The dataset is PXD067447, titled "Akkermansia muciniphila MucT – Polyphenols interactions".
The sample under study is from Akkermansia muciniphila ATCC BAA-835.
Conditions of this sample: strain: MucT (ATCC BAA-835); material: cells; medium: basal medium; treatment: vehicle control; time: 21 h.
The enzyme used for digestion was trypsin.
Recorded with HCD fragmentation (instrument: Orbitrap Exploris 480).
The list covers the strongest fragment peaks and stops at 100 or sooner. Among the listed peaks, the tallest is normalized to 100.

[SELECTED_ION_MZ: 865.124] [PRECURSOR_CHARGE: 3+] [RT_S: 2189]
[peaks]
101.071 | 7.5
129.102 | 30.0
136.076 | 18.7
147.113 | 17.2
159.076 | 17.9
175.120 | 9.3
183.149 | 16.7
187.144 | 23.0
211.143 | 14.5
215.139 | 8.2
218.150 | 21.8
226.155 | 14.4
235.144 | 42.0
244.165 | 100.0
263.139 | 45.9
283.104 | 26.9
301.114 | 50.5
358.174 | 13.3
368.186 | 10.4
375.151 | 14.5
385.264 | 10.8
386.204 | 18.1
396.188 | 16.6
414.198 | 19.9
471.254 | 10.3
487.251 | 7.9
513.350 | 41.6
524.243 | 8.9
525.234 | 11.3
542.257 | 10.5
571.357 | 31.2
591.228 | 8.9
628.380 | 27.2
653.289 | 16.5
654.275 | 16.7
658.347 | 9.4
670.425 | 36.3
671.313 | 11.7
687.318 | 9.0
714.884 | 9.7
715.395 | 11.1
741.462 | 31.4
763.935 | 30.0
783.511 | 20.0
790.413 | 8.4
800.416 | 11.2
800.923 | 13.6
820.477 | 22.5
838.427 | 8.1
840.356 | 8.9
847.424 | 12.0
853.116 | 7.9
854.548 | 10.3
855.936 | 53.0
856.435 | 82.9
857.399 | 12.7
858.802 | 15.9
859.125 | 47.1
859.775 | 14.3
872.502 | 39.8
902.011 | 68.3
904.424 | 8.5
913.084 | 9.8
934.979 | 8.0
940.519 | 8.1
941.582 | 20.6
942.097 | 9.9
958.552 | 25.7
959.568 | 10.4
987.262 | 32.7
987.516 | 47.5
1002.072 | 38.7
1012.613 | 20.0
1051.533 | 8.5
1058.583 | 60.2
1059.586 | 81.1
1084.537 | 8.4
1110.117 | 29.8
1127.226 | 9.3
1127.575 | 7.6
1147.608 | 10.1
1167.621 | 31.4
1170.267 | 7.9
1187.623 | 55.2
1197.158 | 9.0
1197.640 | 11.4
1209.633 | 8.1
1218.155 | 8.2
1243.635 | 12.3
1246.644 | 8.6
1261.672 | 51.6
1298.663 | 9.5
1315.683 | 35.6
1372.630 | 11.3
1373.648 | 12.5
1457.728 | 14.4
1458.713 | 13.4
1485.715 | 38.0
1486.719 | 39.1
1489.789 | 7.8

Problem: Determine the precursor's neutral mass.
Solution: It is 2592.350 Da, since (m/z − 1.00728) × 3 gives that value.

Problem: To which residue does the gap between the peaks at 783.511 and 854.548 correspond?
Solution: That is a gap of 71.037, so it matches alanine (A) (residue mass 71.037).

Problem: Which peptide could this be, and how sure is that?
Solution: TGTDTDSIYISRDGVASALVSVPLR (very strong, 99%)

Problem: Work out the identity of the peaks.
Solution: 136.076 = imm. Y | 159.076 = b2 | 175.120 = y1 | 375.151 = b4 | 571.357 = y5 | 591.228 = b6 | 670.425 = y6 | 763.935 = y15(2+) | 783.511 = y7 | 820.477 = y16(2+) | 854.548 = y8 | 859.125 = p-18(3+) | 902.011 = y17(2+) | 941.582 = y9 | 958.552 = y18(2+) | 1002.072 = y19(2+) | 1012.613 = y10 | 1059.586 = y20(2+) | 1110.117 = y21(2+) | 1167.621 = y22(2+) | 1209.633 = y23-17(2+) | 1218.155 = y23(2+) | 1246.644 = y24(2+)
Likely co-fragmented peptide: EGNLQEWMIDRIPK, 2+, precursor 864.94. Ions: 147.113 = y1 | 244.165 = y2 | 301.114 = b3 | 414.198 = b4 | 513.350 = y4 | 542.257 = b5 | 628.380 = y5 | 741.462 = y6 | 872.502 = y7 | 1058.583 = y8 | 1187.623 = y9 | 1315.683 = y10 | 1372.630 = b11 | 1485.715 = b12